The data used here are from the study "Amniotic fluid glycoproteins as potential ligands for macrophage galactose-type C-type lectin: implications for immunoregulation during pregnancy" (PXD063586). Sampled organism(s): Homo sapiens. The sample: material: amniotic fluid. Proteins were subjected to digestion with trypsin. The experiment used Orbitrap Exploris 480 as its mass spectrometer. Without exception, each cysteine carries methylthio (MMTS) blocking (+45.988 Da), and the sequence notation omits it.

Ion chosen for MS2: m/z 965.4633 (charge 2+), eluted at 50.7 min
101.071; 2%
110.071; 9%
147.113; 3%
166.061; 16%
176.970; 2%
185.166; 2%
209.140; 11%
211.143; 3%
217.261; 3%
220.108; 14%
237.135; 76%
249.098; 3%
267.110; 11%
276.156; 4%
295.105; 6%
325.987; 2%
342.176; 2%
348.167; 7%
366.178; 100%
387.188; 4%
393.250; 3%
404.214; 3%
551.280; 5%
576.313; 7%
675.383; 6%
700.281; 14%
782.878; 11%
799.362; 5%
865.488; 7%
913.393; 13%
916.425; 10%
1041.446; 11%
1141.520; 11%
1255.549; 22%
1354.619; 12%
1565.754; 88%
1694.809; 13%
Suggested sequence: VHEPLVDVQNVCFQEK (near certain)
Modifications: only the fixed ones; Mass error: -0.2 ppm; Intensity explained: 65%; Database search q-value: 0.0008; Protein: Ribonuclease pancreatic (RNASE1, P07998); Residues: 75-90; Peptide ends: one end was not made by the enzyme; Order taken from the database: V1-H2, P4-L5, D7-V8, N10-V11
Assigned peaks: 101.071 = Imm-Q, 110.071 = Imm-H, 147.113 = y1, 209.140 = a2, 211.143 = internal PL, 237.135 = b2, 249.098 = internal HE-H2O, 267.110 = internal HE, 276.156 = y2, 342.176 = internal VQN, 348.167 = b3-H2O, 366.178 = b3, 387.188 = y3-NH3, 404.214 = y3, 551.280 = y4, 576.313 = b5, 675.383 = b6, 700.281 = y5, 782.878 = y13^2+, 913.393 = y7, 1041.446 = y8, 1255.549 = y10, 1354.619 = y11